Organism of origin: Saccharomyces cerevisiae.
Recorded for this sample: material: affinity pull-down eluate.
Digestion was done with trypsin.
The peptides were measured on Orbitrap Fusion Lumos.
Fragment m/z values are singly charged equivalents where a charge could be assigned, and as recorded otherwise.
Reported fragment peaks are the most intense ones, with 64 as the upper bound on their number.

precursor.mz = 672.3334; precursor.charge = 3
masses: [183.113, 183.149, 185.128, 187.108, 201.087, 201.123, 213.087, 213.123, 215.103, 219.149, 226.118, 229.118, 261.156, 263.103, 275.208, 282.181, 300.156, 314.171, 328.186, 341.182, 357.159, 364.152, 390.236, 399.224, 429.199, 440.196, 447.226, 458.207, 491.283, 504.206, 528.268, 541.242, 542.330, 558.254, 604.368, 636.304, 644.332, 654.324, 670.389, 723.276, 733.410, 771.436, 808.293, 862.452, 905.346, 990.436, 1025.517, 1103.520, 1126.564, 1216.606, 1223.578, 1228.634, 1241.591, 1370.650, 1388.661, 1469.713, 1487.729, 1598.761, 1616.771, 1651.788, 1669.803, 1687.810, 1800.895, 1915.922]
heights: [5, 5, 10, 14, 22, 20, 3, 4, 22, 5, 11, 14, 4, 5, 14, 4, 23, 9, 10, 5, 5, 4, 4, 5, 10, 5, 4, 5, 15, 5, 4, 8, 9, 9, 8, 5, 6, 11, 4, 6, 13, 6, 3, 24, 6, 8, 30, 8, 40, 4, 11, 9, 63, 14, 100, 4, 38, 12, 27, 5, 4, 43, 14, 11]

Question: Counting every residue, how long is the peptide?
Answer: 17 residues in total.

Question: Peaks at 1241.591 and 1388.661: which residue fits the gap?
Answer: Observed 147.070, residue mass 147.068, matched to phenylalanine (F).

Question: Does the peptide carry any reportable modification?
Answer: None.

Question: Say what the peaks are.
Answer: 275.208 (y2 +KK), 390.236 (y3 +D), 491.283 (y4 +T), 604.368 (y5 +I), 733.410 (y6 +E), 862.452 (y7 +E), 1025.517 (y8 +Y), 1126.564 (y9 +T), 1241.591 (y10 +D), 1388.661 (y11 +F), 1487.729 (y12 +V), 1616.771 (y13 +E), 1687.810 (y14 +A), 1800.895 (y15 +I), 1915.922 (y16 +D), 215.103 (b2 +VD), 328.186 (b3 +I), 399.224 (b4 +A), 528.268 (b5 +E), 1223.578 (y10-H2O), 1370.650 (y11-H2O), 1469.713 (y12-H2O), 1598.761 (y13-H2O), 1669.803 (y14-H2O), 187.108 (a2), 185.128 (int(IA)), 201.087 (int(AE)), 201.123 (int(DI-CO)), 229.118 (int(DI)), 263.103 (int(FD)), 300.156 (int(DIA)), 314.171 (int(IAE)), 364.152 (int(FDT)), 429.199 (int(DIAE)), 447.226 (int(AEVF))

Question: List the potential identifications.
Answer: VDIAEVFDTYEEITDKK - firm

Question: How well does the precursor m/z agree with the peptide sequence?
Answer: A theoretical m/z of 672.3334 puts the error at +0.1 ppm.

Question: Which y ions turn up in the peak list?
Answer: y2, y3, y4, y5, y6, y7, y8, y9, y10, y11, y12, y13, y14, y15 and y16.